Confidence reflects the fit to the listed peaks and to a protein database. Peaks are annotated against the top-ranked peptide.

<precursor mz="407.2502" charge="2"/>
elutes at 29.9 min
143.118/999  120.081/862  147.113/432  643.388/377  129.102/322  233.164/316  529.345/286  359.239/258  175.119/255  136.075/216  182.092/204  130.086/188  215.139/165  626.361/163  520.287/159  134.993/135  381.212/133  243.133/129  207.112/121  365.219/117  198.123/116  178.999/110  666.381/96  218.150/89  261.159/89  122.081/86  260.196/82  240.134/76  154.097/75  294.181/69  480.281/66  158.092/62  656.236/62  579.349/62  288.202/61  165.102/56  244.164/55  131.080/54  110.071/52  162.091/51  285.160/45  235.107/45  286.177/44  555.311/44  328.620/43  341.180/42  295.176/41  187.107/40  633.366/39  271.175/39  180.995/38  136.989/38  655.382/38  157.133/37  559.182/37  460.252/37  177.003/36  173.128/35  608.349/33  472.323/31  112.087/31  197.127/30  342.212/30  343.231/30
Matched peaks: y1 = 175.119, y2 = 288.202, y3 = 359.239, y4 = 472.323, y5 = 529.345, y6 = 643.388, y1-NH3 = 158.092, y2-NH3 = 271.175, y3-NH3 = 342.212, y6-NH3 = 626.361, a1 = 143.118, immonium R-NH3 = 112.087
Best match: (+57.02)-LNGIALR (confidence 0.90)
Modifications: carbamidomethylation on the N-terminus
Formula: C35H64N12O10
Monoisotopic mass: 812.4868 Da
Precursor error: -1.2 ppm
Share of listed intensity explained: 32%
Order taken from the database: none

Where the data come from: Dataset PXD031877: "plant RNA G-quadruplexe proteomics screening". The sample under study is from Arabidopsis thaliana. Proteomics screen to find RNA G-quadruplex (rG4) binding proteins in Arabidopsis thaliana. Biotinylated rG4 bait or single-stranded RNA (for comparison) was used to pull down proteins from seedling lysate, with two biological repeats per bait. Biotin-RNA bound to streptavidin beads, pull-down from 7-day-old seedling lysate, elution by boiling in SDS loading buffer, SDS-PAGE, LC-MS/MS (Q Exactive HF-X), spectral counting. Conditions of this sample: material: 7-day-old seedling lysate. Cleavage enzyme: trypsin. Spectra from Q Exactive HF-X.